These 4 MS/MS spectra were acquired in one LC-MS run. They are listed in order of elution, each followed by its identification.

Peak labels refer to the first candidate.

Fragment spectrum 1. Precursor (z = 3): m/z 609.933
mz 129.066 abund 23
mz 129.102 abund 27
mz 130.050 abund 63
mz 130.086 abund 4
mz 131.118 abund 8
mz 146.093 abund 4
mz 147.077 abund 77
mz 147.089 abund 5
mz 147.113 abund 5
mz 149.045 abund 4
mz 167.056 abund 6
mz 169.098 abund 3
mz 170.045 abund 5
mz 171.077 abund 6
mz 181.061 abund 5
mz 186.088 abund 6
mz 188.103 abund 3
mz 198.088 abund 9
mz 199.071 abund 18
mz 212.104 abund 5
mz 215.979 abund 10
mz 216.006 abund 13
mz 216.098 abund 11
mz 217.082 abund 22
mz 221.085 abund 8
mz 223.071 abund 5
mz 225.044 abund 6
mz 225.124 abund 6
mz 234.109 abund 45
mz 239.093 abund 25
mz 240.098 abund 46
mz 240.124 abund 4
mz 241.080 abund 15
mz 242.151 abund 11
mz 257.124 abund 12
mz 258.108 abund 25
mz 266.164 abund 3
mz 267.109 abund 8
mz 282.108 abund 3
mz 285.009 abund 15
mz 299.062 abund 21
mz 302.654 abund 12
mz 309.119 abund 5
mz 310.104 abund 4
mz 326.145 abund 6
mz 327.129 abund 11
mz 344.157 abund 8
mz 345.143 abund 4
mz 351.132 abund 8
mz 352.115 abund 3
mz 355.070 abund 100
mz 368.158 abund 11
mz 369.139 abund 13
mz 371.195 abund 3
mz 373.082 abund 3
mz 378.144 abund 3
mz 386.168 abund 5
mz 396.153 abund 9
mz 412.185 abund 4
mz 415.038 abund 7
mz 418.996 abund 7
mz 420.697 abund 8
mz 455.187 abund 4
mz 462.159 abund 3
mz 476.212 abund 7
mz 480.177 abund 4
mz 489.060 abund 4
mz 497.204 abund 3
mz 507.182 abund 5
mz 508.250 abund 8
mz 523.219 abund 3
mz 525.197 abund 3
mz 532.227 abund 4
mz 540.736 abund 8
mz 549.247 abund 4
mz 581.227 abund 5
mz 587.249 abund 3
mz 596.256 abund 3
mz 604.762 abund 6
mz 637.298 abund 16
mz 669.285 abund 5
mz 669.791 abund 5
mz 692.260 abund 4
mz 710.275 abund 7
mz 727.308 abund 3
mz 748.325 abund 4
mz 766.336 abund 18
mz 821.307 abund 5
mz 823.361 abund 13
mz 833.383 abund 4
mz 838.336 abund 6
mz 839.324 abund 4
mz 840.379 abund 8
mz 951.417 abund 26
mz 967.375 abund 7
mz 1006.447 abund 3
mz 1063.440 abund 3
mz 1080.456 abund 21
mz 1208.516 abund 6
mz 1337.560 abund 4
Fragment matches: [(147.08, "y1"), (234.11, "y2"), (242.15, "b2"), (371.20, "b3"), (508.25, "b4"), (637.30, "b5"), (766.34, "b6"), (823.36, "b7"), (412.19, "b7²⁺"), (951.42, "b8"), (476.21, "b8²⁺"), (1080.46, "b9"), (540.74, "b9²⁺"), (1208.52, "b10"), (604.76, "b10²⁺"), (1337.56, "b11"), (669.29, "b11²⁺"), (129.07, "y1-H2O"), (130.05, "y1-NH3"), (216.10, "y2-H2O"), (217.08, "y2-NH3"), (344.16, "y3-H2O"), (345.14, "y3-NH3"), (225.12, "b2-NH3"), (748.33, "b6-H2O"), (1063.44, "b9-NH3"), (532.23, "b9-NH3²⁺"), (596.26, "b10-NH3²⁺"), (368.16, "int. QEQ-H2O"), (378.14, "int. EHE-H2O"), (386.17, "int. QEQ"), (396.15, "int. EHE"), (525.20, "int. EHEE"), (669.79, "b11²⁺ 13C")]
Sequence: LQEHEEGQEQEQQSQ via the M+1 peak [0.99]
Molecular formula: C72H111N23O33

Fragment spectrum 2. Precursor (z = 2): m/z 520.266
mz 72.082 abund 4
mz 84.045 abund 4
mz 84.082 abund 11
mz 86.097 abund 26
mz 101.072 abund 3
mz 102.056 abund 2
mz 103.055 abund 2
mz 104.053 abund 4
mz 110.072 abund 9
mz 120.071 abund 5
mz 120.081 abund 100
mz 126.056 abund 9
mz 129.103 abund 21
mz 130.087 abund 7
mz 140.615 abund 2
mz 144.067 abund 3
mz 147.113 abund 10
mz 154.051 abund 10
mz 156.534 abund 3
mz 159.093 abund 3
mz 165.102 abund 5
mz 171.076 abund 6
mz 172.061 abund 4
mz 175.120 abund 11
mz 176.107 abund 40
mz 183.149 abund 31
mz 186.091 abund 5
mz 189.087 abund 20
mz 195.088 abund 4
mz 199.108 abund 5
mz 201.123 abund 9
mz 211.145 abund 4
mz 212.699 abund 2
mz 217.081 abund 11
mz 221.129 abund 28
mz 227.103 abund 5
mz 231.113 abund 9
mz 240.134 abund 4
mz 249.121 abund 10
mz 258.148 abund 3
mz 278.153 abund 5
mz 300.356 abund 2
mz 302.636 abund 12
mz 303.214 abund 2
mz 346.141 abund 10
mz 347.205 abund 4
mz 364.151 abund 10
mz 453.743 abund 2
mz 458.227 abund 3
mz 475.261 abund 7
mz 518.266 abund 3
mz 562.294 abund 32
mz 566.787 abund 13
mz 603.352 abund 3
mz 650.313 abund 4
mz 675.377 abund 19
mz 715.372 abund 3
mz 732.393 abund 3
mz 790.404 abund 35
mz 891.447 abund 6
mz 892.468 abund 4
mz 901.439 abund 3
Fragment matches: [(175.12, "y1"), (347.21, "y3"), (475.26, "y4"), (562.29, "y5"), (675.38, "y6"), (790.40, "y7"), (891.45, "y8"), (249.12, "b2"), (364.15, "b3"), (458.23, "y4-NH3"), (231.11, "b2-H2O"), (346.14, "b3-H2O"), (221.13, "a2"), (189.09, "int. TD-CO"), (201.12, "int. IS"), (217.08, "int. TD"), (84.05, "imm(Q-NH3)"), (86.10, "imm(L/I)"), (101.07, "imm(Q)"), (120.08, "imm(F)")]
Sequence: FTDISQTAR via the M+1 peak [0.99]
Molecular formula: C44H71N13O16

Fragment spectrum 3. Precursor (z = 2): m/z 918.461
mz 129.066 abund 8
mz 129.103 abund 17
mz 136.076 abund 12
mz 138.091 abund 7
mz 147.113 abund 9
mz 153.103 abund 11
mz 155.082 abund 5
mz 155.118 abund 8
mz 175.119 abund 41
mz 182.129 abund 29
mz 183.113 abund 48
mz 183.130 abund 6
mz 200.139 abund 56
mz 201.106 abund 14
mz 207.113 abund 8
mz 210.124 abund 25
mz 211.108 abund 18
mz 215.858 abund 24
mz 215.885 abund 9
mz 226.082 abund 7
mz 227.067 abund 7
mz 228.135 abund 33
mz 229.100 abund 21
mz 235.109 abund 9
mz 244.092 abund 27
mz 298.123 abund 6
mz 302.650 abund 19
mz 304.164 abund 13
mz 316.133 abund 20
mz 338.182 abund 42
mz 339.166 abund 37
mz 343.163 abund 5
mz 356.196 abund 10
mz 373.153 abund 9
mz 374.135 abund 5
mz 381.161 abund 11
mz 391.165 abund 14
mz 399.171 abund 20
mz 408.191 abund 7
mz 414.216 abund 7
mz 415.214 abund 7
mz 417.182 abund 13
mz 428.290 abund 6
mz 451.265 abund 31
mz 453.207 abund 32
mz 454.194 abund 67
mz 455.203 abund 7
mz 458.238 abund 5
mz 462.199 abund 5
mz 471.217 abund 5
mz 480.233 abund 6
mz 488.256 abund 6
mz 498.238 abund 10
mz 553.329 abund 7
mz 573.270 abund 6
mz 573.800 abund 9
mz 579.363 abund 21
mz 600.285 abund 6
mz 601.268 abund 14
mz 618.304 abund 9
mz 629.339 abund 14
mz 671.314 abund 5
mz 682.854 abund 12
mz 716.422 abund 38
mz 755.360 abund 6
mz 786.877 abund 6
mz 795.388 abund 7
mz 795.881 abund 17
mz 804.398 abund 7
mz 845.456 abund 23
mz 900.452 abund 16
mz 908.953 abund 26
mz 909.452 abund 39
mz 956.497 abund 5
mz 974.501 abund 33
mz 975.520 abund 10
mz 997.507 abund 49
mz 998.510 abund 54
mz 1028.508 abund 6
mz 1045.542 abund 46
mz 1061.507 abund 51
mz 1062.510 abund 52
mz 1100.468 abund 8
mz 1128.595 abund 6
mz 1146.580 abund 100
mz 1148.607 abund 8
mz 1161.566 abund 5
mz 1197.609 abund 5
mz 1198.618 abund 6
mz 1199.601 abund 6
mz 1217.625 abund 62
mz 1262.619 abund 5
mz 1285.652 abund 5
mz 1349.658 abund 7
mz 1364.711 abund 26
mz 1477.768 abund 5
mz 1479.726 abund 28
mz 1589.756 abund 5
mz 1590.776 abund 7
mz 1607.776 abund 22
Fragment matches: [(175.12, "y1"), (338.18, "y2"), (451.27, "y3"), (579.36, "y4"), (716.42, "y5"), (845.46, "y6"), (974.50, "y7"), (1045.54, "y8"), (1146.58, "y9"), (573.80, "y9²⁺"), (1217.63, "y10"), (1364.71, "y11"), (682.85, "y11²⁺"), (1479.73, "y12"), (1607.78, "y13"), (804.40, "y13²⁺"), (228.14, "b2"), (356.20, "b3"), (471.22, "b4"), (956.50, "y7-H2O"), (1028.51, "y8-NH3"), (1128.60, "y9-H2O"), (1199.60, "y10-H2O"), (1589.76, "y13-H2O"), (1590.78, "y13-NH3"), (795.39, "y13-H2O²⁺"), (795.88, "y13-NH3²⁺"), (210.12, "b2-H2O"), (211.11, "b2-NH3"), (339.17, "b3-NH3"), (453.21, "b4-H2O"), (454.19, "b4-NH3"), (600.29, "b5-H2O"), (601.27, "b5-NH3"), (671.31, "b6-H2O"), (200.14, "a2"), (908.95, "prec-H2O²⁺"), (909.45, "prec-NH3²⁺"), (244.09, "int. QD"), (343.16, "int. VQD"), (462.20, "int. QDFA"), (136.08, "imm(Y)")]
Sequence: QVQDFATAEEHKLYR via the M+1 peak [0.99]
Molecular formula: C81H123N23O26

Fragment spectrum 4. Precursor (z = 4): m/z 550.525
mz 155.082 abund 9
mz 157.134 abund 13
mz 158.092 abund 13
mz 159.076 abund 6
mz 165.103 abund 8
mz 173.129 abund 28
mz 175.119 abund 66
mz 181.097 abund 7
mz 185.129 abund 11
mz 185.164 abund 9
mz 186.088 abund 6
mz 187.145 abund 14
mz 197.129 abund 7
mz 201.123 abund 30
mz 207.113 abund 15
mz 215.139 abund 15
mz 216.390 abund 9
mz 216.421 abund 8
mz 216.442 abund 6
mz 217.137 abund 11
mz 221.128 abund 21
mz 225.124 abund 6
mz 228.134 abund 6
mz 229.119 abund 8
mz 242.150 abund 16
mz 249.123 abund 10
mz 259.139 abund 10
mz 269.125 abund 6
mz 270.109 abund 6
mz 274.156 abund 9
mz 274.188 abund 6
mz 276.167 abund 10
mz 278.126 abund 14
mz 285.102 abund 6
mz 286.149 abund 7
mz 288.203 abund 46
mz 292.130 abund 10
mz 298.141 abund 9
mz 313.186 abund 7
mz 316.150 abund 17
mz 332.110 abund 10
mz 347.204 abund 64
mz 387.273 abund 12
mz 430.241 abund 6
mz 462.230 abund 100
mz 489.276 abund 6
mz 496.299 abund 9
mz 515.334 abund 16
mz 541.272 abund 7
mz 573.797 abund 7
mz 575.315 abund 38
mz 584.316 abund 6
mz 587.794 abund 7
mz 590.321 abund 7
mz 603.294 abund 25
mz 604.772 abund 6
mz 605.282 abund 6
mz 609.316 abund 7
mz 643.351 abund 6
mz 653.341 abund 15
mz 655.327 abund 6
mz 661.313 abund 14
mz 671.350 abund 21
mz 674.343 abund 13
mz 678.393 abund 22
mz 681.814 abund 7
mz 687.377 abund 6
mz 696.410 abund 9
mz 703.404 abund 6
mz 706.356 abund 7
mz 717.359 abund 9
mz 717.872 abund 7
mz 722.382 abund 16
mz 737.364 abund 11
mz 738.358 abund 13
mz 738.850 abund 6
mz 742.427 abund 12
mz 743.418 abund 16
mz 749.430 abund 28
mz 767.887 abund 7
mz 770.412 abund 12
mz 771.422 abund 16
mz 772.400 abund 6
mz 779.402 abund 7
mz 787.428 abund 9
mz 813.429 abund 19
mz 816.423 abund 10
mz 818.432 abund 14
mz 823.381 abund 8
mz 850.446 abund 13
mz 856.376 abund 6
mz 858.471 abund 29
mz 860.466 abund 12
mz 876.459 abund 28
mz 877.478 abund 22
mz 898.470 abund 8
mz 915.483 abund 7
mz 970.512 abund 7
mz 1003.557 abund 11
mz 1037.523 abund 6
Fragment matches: [(175.12, "y1"), (276.17, "y2"), (347.20, "y3"), (462.23, "y4"), (575.32, "y5"), (722.38, "y6"), (779.40, "y7"), (876.46, "y8"), (201.12, "b2"), (316.15, "b3"), (771.42, "b7"), (1037.52, "b9"), (587.79, "b10²⁺"), (661.31, "b11²⁺"), (738.36, "b13²⁺"), (158.09, "y1-NH3"), (259.14, "y2-NH3"), (165.10, "y3-H2O²⁺"), (298.14, "b3-H2O"), (655.33, "b6-NH3"), (173.13, "a2")]
Sequence: LSDIKDVEHHM(ox)PGFLDATR via the M+2 peak [0.99]
Molecular formula: C95H149N27O31S

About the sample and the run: The analysed material came from Echinococcus multilocularis. Vesicle tissue lysed in 8 M urea, reduced, alkylated, short SDS-PAGE, lane cut into five slices, in-gel trypsin digestion; nanoLC C18 40-min gradient on Q Exactive, data-dependent top-10 label-free acquisition. Recorded for this sample: material: metacestode vesicle tissue; method: nanoLC C18, Q Exactive, data-dependent label-free. The sample was digested using trypsin. These are HCD spectra.